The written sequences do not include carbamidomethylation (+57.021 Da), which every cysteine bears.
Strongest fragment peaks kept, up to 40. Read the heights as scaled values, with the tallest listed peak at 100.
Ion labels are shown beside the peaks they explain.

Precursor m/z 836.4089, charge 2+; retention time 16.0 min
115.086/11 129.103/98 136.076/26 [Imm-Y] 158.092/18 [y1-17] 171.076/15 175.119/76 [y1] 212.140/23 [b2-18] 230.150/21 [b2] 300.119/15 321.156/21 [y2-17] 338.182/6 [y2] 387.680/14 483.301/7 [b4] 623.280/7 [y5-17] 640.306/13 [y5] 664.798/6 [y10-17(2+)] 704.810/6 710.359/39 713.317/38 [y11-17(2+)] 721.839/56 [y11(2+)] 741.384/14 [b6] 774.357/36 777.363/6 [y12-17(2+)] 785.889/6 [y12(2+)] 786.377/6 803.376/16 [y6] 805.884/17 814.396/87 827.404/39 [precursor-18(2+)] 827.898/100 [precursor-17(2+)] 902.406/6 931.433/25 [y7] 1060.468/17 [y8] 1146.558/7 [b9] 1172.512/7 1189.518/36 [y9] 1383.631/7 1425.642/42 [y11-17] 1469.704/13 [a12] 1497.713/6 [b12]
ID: TKPREEQYNSTYR - confident
PTMs: none
Calculated mass: 1670.8012 Da
Mass error: +1.2 ppm
Matched intensity: 64%
Backbone bonds with an ion: 10 of 12
Observed mass: 1670.803 Da
Stretches of unproven order: P3-R4, S10-T11

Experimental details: Species: Homo sapiens. Experimental condition: material: lung tissue; clinical group: lung squamous cell carcinoma tumor; method: label-free LC-MS/MS, Q Exactive, basic reversed-phase fractionation; fraction: bRPLC fraction 11. Cleavage enzyme: trypsin. The experiment used HCD for fragmentation.